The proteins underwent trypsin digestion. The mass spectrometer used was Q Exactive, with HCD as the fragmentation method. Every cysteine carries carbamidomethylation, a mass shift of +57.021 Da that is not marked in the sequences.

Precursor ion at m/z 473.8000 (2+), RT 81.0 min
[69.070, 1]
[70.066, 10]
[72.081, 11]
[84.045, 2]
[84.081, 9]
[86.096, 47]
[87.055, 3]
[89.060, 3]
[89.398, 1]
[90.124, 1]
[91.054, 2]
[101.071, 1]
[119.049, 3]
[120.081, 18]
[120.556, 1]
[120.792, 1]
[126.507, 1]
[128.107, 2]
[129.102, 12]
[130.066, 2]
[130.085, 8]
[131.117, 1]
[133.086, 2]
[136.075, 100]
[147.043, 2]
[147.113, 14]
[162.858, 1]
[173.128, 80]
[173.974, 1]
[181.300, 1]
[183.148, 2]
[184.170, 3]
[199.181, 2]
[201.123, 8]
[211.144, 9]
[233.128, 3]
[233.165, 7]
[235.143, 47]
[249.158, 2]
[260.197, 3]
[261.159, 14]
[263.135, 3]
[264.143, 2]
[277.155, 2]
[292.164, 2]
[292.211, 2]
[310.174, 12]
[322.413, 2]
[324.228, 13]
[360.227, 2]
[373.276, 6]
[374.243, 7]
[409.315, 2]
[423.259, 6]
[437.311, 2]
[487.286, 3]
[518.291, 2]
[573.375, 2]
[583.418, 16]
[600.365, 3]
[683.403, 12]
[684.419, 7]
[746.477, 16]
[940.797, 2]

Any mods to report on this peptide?
Nope.

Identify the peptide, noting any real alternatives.
SIYPLLLK
Confidence: good, 95%

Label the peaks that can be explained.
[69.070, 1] [n/a]
[70.066, 10] [Imm-P]
[72.081, 11] [n/a]
[84.045, 2] [n/a]
[84.081, 9] [Imm-K-17]
[86.096, 47] [Imm-L/I]
[87.055, 3] [n/a]
[89.060, 3] [n/a]
[89.398, 1] [n/a]
[90.124, 1] [n/a]
[91.054, 2] [n/a]
[101.071, 1] [n/a]
[119.049, 3] [n/a]
[120.081, 18] [n/a]
[120.556, 1] [n/a]
[120.792, 1] [n/a]
[126.507, 1] [n/a]
[128.107, 2] [n/a]
[129.102, 12] [y1-18]
[130.066, 2] [n/a]
[130.085, 8] [y1-17]
[131.117, 1] [n/a]
[133.086, 2] [n/a]
[136.075, 100] [Imm-Y]
[147.043, 2] [n/a]
[147.113, 14] [y1]
[162.858, 1] [n/a]
[173.128, 80] [a2]
[173.974, 1] [n/a]
[181.300, 1] [n/a]
[183.148, 2] [int(PL-28)]
[184.170, 3] [n/a]
[199.181, 2] [n/a]
[201.123, 8] [b2]
[211.144, 9] [int(PL)]
[233.128, 3] [n/a]
[233.165, 7] [n/a]
[235.143, 47] [n/a]
[249.158, 2] [int(IY-28)]
[260.197, 3] [y2]
[261.159, 14] [n/a]
[263.135, 3] [n/a]
[264.143, 2] [n/a]
[277.155, 2] [int(IY)]
[292.164, 2] [n/a]
[292.211, 2] [y5^2]
[310.174, 12] [n/a]
[322.413, 2] [n/a]
[324.228, 13] [int(PLL)]
[360.227, 2] [n/a]
[373.276, 6] [y3]
[374.243, 7] [n/a]
[409.315, 2] [n/a]
[423.259, 6] [n/a]
[437.311, 2] [int(PLLL)]
[487.286, 3] [n/a]
[518.291, 2] [n/a]
[573.375, 2] [n/a]
[583.418, 16] [y5]
[600.365, 3] [n/a]
[683.403, 12] [n/a]
[684.419, 7] [n/a]
[746.477, 16] [y6]
[940.797, 2] [n/a]

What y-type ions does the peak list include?
y1, y2, y3, y5 and y6.